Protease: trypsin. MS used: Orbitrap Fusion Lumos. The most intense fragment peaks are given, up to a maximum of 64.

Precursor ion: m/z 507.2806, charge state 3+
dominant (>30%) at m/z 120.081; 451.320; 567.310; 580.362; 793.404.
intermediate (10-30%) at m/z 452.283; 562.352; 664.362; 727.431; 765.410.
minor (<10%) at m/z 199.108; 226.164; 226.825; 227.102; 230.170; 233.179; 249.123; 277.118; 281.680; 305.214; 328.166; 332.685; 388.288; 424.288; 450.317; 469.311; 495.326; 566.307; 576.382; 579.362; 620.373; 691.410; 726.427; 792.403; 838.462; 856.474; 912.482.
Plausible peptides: {"[TMTpro]-FDPEFEK[TMTpro]": "very strong"}
PTMs: a TMTpro tag on the N-terminus and a TMTpro tag on K7 | Theoretical neutral mass: 1518.8215 Da | Explained intensity: 90% | Bonds covered: 6 of 6 | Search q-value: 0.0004
Fragment assignments: 567.310 b(2), 451.320 y(1), 120.081 imm(F), 793.404 b(4), 580.362 y(2), 727.431 y(3), 452.283 b(1), 765.410 a(4), 562.352 y(2)-H2O, 664.362 b(3), 249.123 internal-EF-CO, 305.214 cleaved tag, 227.102 internal-PE, 424.288 a(1), 281.680 y(2)-H2O^2, 199.108 internal-PE-CO, 277.118 internal-EF, 838.462 y(4)-H2O, 856.474 y(4), 226.164 y(1)^2